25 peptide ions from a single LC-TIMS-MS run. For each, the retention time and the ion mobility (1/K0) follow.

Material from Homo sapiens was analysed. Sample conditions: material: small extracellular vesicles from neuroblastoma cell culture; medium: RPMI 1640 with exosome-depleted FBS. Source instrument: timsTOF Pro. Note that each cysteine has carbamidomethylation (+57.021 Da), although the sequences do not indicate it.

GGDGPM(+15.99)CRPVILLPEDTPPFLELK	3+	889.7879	50.7	0.951
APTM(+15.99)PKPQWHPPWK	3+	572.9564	22.2	0.774
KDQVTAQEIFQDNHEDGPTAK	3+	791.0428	21.5	0.930
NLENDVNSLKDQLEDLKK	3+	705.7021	38.8	0.924
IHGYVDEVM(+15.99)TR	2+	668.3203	15.6	0.953
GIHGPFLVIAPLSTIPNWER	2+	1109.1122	52.2	1.217
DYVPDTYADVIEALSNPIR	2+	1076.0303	58.4	1.182
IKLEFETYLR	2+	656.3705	36.4	0.978
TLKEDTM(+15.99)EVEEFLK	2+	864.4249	35.9	1.118
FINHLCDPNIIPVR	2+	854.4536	34.1	1.095
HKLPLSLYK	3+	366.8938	18.5	0.722
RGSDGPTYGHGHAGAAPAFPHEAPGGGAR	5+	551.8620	13.8	0.909
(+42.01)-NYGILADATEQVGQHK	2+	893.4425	36.1	1.173
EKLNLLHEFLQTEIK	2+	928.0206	41.3	1.164
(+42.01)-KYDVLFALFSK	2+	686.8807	55.8	0.949
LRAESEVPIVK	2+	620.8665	19.3	0.929
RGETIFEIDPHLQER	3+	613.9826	30.3	0.863
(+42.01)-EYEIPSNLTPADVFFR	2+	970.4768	57.2	1.127
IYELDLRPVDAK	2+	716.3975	30.6	1.006
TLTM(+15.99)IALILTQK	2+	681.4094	45.3	1.009
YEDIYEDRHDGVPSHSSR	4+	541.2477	12.9	0.841
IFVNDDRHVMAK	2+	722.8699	15.0	1.028
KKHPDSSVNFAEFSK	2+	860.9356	15.6	1.056
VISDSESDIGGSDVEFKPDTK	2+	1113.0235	26.0	1.215
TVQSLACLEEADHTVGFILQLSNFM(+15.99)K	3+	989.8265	58.1	1.023